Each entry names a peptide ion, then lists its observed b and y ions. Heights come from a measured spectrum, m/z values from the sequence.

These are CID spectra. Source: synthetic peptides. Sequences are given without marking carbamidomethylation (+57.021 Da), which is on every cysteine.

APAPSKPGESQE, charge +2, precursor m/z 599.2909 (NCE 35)
(169.097) 0.04 b(2)
(240.134) 0.28 b(3)
(276.119) 0.02 y(2)
(337.187) 0.02 b(4)
(363.151) 0.07 y(3)
(418.219) 0.01 b(9)++
(424.219) 0.06 b(5)
(431.201) 0.01 y(8)++
(461.735) 0.03 b(10)++
(479.727) 0.94 y(9)++
(492.194) 0.04 y(4)
(515.246) 0.82 y(10)++
(525.764) 0.16 b(11)++
(549.215) 0.15 y(5)
(552.314) 0.26 b(6)
(563.772) 0.73 y(11)++
(646.268) 0.30 y(6)
(649.367) 0.03 b(7)
(774.363) 0.12 y(7)
(835.431) 0.24 b(9)
(861.395) 0.10 y(8)
(922.463) 0.06 b(10)
(958.448) 1.00 y(9)
(1029.485) 0.30 y(10)
(1050.521) 0.04 b(11)

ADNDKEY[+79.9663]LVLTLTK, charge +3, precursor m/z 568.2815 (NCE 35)
(187.071) 0.06 b(2)
(231.650) 0.03 y(4)++
(248.160) 0.10 y(2)
(288.192) 0.05 y(5)++
(301.114) 0.03 b(3)
(337.726) 0.09 y(6)++
(361.245) 0.13 y(3)
(394.268) 0.05 y(7)++
(416.141) 0.02 b(4)
(458.658) 0.29 b(7)++
(462.292) 0.60 y(4)
(515.783) 0.74 y(8)++
(544.236) 0.08 b(5)
(575.376) 1.00 y(5)
(580.304) 0.03 y(9)++
(621.276) 0.17 b(10)++
(644.352) 0.06 y(10)++
(671.800) 0.09 b(11)++
(673.279) 0.09 b(6)
(674.445) 0.64 y(6)
(701.865) 0.16 y(11)++
(728.342) 0.06 b(12)++
(758.887) 0.47 y(12)++
(778.866) 0.07 b(13)++
(787.529) 0.19 y(7)
(816.400) 0.07 y(13)++
(916.308) 0.11 b(7)
(1029.392) 0.34 b(8)
(1030.558) 0.17 y(8)
(1128.461) 0.06 b(9)

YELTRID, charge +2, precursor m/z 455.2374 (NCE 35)
(247.129) 0.04 y(2)
(293.113) 0.59 b(2)
(332.177) 0.02 b(5)++
(388.719) 0.06 b(6)++
(403.230) 0.05 y(3)
(406.197) 0.09 b(3)
(504.278) 0.20 y(4)
(507.245) 0.02 b(4)
(617.362) 1.00 y(5)
(663.346) 0.05 b(5)
(746.404) 0.05 y(6)
(776.430) 0.04 b(6)

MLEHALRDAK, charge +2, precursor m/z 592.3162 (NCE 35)
(218.150) 0.28 y(2)
(245.132) 0.07 b(2)
(333.177) 0.04 y(3)
(374.174) 0.06 b(3)
(405.733) 0.28 y(7)++
(426.231) 0.04 b(7)++
(470.254) 0.25 y(8)++
(483.745) 0.26 b(8)++
(489.278) 0.11 y(4)
(511.233) 0.12 b(4)
(519.263) 0.36 b(9)++
(526.796) 0.10 y(9)++
(582.270) 0.43 b(5)
(602.362) 0.16 y(5)
(673.399) 0.32 y(6)
(695.354) 0.08 b(6)
(810.458) 0.30 y(7)
(851.456) 0.10 b(7)
(939.501) 0.15 y(8)
(966.483) 1.00 b(8)
(1037.520) 0.23 b(9)
(1052.585) 0.02 y(9)